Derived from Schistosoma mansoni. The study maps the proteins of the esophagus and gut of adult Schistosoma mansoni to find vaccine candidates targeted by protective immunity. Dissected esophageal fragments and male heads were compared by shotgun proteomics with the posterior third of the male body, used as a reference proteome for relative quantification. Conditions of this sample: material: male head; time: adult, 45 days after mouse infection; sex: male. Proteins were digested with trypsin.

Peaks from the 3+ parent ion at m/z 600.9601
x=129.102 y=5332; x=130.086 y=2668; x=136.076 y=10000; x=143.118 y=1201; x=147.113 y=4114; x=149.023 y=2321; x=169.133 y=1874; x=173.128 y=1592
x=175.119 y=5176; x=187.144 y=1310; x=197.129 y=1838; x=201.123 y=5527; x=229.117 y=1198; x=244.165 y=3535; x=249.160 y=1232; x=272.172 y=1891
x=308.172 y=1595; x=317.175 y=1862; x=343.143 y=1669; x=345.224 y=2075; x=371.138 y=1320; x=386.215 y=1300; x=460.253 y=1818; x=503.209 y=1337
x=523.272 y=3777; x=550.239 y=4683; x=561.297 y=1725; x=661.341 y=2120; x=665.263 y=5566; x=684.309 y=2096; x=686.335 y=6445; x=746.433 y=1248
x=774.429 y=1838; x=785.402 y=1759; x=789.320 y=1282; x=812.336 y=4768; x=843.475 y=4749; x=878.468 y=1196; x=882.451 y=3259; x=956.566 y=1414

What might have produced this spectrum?
IGHWFDYPVYHNPR [0.99]

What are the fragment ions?
immonium Y: 136.076
y5: 686.335
y1: 175.119
y4: 523.272
y7: 882.451
y2: 272.172
y6: 785.402
b3: 308.172
y3: 386.215
a2: 143.118

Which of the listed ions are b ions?
b3.

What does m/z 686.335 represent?
Assignment for m/z 686.335: y5, i.e. the last 5 residues (YHNPR), charge 1+.